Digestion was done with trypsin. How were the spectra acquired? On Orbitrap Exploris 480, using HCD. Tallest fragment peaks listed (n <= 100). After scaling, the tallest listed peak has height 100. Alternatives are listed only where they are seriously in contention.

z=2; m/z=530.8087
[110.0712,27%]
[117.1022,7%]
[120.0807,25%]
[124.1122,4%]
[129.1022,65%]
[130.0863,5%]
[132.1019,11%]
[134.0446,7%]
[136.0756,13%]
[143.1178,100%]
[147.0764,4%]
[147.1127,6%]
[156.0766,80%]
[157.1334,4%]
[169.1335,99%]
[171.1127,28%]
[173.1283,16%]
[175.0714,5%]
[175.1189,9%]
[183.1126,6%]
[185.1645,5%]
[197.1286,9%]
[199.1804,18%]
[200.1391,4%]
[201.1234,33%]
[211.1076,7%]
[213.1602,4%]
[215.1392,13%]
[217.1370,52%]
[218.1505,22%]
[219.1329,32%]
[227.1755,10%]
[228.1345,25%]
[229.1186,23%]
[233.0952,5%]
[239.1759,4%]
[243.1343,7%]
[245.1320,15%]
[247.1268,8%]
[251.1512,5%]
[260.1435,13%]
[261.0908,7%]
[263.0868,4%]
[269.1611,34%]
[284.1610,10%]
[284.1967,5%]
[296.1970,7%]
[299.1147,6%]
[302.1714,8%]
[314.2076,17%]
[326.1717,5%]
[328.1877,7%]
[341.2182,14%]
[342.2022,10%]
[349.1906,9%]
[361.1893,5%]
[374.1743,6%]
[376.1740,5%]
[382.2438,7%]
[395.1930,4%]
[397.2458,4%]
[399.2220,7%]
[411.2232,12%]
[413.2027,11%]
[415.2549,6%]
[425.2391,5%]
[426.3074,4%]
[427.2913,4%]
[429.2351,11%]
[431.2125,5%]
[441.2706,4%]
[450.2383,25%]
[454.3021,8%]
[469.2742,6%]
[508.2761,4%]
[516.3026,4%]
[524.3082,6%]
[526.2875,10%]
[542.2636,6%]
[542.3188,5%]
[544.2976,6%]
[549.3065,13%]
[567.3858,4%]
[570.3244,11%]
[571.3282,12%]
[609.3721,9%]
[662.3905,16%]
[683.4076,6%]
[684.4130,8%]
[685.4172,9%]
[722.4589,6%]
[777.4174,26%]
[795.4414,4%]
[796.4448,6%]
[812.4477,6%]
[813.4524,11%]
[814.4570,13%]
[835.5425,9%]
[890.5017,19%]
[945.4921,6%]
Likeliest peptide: GIIDLVTMKA (0.99)
Chemical formula: C47H85N11O14S
Precursor mass error: +2.9 ppm
Bonds covered: 7 of 9
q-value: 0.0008
Measured neutral mass: 1059.603 Da
Termini: one end was not made by the enzyme
Order not fixed by the main ion series: G1-I2, K9-A10
Identified fragments:
218.1505: y2 +KA
349.1906: y3 +M
450.2383: y4 +T
549.3065: y5 +V
662.3905: y6 +L
777.4174: y7 +D
890.5017: y8 +I
171.1127: b2 +GI
284.1967: b3 +I
399.2220: b4 +D
200.1391: y2-H2O
201.1234: y2-NH3
143.1178: a2
296.1970: LVT-H2O internal
314.2076: LVT internal
328.1877: DLV internal
342.2022: IID internal
361.1893: TMK internal
429.2351: DLVT internal
441.2706: IDLV internal